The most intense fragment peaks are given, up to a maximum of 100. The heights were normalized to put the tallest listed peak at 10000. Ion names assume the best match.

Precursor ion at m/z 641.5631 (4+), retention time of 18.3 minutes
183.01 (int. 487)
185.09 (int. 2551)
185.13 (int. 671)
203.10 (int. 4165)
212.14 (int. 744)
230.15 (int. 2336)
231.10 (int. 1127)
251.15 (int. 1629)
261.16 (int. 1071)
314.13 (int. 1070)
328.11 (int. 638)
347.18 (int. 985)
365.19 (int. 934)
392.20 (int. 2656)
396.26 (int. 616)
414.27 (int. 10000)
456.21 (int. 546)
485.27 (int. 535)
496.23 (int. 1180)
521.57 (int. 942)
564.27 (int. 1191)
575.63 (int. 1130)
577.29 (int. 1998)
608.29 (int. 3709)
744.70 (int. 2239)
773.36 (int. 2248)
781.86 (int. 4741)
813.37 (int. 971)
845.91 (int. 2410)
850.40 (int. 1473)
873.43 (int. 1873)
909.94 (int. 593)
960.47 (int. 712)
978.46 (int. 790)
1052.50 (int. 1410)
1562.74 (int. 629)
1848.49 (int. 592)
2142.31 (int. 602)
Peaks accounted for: 261.16 = y(2) +NK, 850.40 = y(7), 978.46 = y(8) +Q, 781.86 = y(13) 2+, 521.57 = y(13) 3+, 845.91 = y(14) 2+ +K, 564.27 = y(14) 3+, 1052.50 = y(19) 2+, 230.15 = b(2) +KT, 873.43 = b(9), 960.47 = y(8)-H2O, 212.14 = b(2)-H2O, 328.11 = int. PDD
Top candidate: KTTEGPSATKPDDKEQSKEMNNK (0.90)
Calculated mass: 2562.2232 Da
Share of listed intensity explained: 32%
Cleavages seen: 7 of 22
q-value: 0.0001
Protein match: Microtubule-associated protein 6 (Map6, Q7TSJ2)
Position in protein: 540-562
Measured neutral mass: 2562.223 Da

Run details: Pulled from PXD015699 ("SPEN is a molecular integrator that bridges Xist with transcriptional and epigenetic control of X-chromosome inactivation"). The sample is from Mus musculus. Conditions of this sample: material: nuclear extract; extract: GFP-trap immunoprecipitate. The peptides result from digestion with trypsin. Setup: Q Exactive HF-X, HCD.